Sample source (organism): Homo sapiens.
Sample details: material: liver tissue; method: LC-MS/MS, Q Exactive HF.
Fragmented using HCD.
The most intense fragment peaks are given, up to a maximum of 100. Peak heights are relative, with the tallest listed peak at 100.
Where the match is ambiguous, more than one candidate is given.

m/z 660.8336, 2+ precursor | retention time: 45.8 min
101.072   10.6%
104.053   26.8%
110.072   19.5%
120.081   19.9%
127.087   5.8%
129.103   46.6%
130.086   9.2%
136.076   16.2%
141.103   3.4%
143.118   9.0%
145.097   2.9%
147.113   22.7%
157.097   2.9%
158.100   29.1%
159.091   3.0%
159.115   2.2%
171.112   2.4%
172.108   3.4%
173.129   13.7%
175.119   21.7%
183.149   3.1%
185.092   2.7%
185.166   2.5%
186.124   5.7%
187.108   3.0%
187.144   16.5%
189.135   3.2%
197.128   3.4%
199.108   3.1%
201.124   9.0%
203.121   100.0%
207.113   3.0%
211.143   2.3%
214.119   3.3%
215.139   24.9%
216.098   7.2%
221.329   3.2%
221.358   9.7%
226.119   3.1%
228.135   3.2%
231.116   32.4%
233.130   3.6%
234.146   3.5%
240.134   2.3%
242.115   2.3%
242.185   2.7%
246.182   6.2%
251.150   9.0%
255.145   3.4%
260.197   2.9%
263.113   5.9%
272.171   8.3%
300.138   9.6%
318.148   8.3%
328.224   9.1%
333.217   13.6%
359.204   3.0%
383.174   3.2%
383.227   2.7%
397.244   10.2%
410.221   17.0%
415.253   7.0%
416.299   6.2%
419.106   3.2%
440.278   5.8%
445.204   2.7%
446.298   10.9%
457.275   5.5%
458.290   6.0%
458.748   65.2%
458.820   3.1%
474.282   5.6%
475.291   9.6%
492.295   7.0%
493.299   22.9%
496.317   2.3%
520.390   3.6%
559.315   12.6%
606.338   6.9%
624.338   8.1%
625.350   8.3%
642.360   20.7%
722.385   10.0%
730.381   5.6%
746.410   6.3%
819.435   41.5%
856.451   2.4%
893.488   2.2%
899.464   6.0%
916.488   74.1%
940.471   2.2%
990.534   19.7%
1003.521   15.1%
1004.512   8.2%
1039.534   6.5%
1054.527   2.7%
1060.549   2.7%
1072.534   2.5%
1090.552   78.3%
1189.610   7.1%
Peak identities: a2 (203.121) | y10 (1090.552) | y8 (916.488) | y8^2+ (458.748) | y7 (819.435) | b2 (231.116) | immonium M (104.053) | y1 (175.119) | y7^2+ (410.221) | immonium Y (136.076) | y9 (1003.521) | internal SL-CO (173.129) | y5 (559.315) | y6 (722.385) | b3-H2O (300.138) | internal SL (201.124) | y2 (272.171) | b3 (318.148) | y11 (1189.610) | y8-NH3 (899.464) | y2-NH3 (255.145) | internal VS (187.108) | y3 (359.204) | internal SP-CO (157.097) | internal SP (185.092) | y10-H2O (1072.534)
First choice: MVSSPPYSLSPR (very strong, 99%)
Calculated mass: 1319.6544 Da; Share of listed intensity explained: 51%; Protein's organism: Homo sapiens; Measured neutral mass: 1319.653 Da